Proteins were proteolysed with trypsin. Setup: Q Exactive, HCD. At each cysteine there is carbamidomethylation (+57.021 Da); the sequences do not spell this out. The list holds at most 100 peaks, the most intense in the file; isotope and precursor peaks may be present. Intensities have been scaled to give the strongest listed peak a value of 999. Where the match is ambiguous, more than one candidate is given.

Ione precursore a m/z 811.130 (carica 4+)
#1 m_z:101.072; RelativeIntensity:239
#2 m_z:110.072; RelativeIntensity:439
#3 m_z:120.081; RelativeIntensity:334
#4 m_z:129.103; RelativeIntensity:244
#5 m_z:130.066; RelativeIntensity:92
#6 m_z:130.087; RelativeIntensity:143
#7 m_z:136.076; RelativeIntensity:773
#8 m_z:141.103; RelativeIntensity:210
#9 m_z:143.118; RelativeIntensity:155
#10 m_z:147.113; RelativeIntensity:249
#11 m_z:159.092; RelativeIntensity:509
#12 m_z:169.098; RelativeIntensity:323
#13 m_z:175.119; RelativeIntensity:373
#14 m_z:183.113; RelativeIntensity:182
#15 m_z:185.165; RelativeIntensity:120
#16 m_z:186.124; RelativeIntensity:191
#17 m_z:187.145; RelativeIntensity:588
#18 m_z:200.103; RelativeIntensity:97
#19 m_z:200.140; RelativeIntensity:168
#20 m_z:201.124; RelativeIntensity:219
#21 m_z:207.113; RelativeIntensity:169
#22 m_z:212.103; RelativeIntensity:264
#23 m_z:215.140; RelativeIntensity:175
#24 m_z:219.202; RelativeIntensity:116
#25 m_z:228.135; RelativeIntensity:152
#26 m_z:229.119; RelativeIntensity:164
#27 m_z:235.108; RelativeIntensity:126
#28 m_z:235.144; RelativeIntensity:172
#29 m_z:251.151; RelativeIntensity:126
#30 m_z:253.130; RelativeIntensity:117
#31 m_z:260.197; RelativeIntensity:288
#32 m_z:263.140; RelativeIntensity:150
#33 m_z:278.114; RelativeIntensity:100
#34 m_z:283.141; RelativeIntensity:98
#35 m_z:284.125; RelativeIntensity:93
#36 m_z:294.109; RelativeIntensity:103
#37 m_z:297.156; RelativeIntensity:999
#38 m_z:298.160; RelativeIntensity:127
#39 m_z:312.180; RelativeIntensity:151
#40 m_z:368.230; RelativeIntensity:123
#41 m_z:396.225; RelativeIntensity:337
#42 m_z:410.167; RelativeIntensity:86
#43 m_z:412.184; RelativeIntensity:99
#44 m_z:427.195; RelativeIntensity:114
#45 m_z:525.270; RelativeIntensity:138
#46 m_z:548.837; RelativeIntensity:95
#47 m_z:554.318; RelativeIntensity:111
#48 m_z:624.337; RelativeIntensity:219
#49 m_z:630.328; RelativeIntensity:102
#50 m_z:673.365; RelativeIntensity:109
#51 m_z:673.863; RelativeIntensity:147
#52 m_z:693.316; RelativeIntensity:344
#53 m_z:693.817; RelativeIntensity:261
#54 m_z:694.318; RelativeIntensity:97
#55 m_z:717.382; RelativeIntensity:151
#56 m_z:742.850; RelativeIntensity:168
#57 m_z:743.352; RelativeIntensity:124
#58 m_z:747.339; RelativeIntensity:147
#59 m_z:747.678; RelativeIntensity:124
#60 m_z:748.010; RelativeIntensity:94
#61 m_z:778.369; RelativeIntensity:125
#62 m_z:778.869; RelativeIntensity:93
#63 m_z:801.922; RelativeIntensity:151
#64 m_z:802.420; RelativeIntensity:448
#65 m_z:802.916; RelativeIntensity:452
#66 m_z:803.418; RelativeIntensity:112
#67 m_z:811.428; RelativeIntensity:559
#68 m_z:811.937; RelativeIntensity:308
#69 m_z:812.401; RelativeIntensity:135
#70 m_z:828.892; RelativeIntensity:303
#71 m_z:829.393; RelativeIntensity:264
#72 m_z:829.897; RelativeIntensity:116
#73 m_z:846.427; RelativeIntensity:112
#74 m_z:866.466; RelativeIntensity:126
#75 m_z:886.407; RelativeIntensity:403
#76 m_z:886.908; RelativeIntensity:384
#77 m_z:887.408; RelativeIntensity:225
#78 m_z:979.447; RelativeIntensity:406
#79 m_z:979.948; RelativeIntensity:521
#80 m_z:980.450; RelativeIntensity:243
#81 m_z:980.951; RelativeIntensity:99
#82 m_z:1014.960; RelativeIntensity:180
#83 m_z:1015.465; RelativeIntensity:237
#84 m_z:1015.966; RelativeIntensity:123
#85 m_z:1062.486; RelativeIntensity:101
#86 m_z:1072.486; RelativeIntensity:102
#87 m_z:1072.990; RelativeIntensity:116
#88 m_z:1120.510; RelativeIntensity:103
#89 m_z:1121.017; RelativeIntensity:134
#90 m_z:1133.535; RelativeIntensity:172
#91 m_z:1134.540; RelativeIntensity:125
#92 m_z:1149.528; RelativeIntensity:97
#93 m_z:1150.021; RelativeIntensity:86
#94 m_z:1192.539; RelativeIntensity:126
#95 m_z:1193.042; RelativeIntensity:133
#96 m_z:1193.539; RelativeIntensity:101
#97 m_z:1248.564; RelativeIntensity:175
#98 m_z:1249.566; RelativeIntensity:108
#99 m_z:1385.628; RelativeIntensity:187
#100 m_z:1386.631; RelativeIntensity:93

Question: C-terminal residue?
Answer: R, that is, arginine.

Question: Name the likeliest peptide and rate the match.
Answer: LDPAQVYASGPNAWDTAVHDASEEYK(+114.04)HR
Estimated probability: 0.99
Not ruled out: none

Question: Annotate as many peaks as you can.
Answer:
int PAQ: 297.156
immonium Y: 136.076
y15++ isotope: 979.948
immonium W: 159.092
immonium H: 110.072
y15++: 979.447
y14++: 886.407
y14++ isotope: 886.908
y1: 175.119
y10++: 693.316
int PAQV: 396.225
y13++: 828.892
y13++ isotope: 829.393
y10++ isotope: 693.817
y15++ 2nd isotope: 980.450
immonium Q: 101.072
y16++ isotope: 1015.465
y14++ 2nd isotope: 887.408
a2: 201.124
b6: 624.337
y10: 1385.628
y16++: 1014.960
y9: 1248.564
y8: 1133.535
y11++: 742.850
b2: 229.119
y2: 312.180
y4: 717.382
y18+++: 747.339
b5: 525.270
y18++ isotope: 1121.017
y20++ isotope: 1193.042
int PAQ isotope: 298.160
y20++: 1192.539
y8 isotope: 1134.540
y12++: 778.369
y18+++ isotope: 747.678
y11++ isotope: 743.352
y16++ 2nd isotope: 1015.966
y13++ 2nd isotope: 829.897
y5: 846.427
y3: 554.318
y9 isotope: 1249.566
y18++: 1120.510
int PAQVYA: 630.328
y20++ 2nd isotope: 1193.539
y15++ 3rd isotope: 980.951
int DPAQ: 412.184
int PNA: 283.141
y10++ 2nd isotope: 694.318
y18+++ 2nd isotope: 748.010
y12++ isotope: 778.869
int DPA: 284.125
y10 isotope: 1386.631

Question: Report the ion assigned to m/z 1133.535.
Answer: m/z 1133.535 = y8; the last 8 residues (ASEEYKHR), charge 1+.

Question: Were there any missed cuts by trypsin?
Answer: None were missed.

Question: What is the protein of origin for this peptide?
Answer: Transmembrane protein 222 (TMEM222, Q9H0R3), residues 108 to 135.

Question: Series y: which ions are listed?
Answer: y1, y2, y3, y4, y5, y8, y9, y10, y11, y12, y13, y14, y15, y16, y18 and y20.